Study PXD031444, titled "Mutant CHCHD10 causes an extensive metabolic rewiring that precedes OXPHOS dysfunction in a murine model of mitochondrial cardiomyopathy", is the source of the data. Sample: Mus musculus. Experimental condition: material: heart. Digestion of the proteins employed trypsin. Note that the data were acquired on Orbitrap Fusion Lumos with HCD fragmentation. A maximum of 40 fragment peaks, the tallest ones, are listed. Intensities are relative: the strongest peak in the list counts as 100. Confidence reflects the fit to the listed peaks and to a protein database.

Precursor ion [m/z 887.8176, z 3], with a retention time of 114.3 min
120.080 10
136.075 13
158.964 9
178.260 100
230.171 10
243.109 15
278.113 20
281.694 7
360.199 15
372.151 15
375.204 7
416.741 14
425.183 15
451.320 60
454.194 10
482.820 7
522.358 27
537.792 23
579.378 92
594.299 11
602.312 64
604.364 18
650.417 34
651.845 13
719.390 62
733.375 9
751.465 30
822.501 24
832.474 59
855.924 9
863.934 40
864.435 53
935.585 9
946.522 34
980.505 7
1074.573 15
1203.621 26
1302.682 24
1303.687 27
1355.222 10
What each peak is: 451.32 = y1 +K[TMTpro], 522.36 = y2 +A, 579.38 = y3 +G, 650.42 = y4 +A, 751.47 = y5 +T, 822.50 = y6 +A, 935.59 = y7 +L, 604.36 = b2 +[TMTpro]-AK[Succinyl], 719.39 = b3 +D, 360.20 = b3²⁺, 832.47 = b4 +I, 416.74 = b4²⁺, 946.52 = b5 +N, 1074.57 = b6 +Q, 537.79 = b6²⁺, 1203.62 = b7 +E, 602.31 = b7²⁺, 1302.68 = b8 +V, 651.85 = b8²⁺, 733.38 = b9²⁺ +Y, 863.93 = b11²⁺ +NF, 243.11 = int(NQ), 278.11 = int(YN), 372.15 = int(NQE), 375.20 = int(NFL), 425.18 = int(YNF), 120.08 = F immonium, 136.08 = Y immonium, 864.44 = b11²⁺ 13C, 1303.69 = b8 13C
Best candidate: [TMTpro]-AK[Succinyl]DINQEVYNFLATAGAK[TMTpro]
Confidence in the match: 0.85
Other contenders: none found
Modified residues: a TMTpro tag on the N-terminus, succinylation on K2 and a TMTpro tag on K18
Calculated monoisotopic mass: 2660.4307 Da
Mass error: +0.1 ppm
Species: Mus musculus
Precursor neutral mass: 2660.431 Da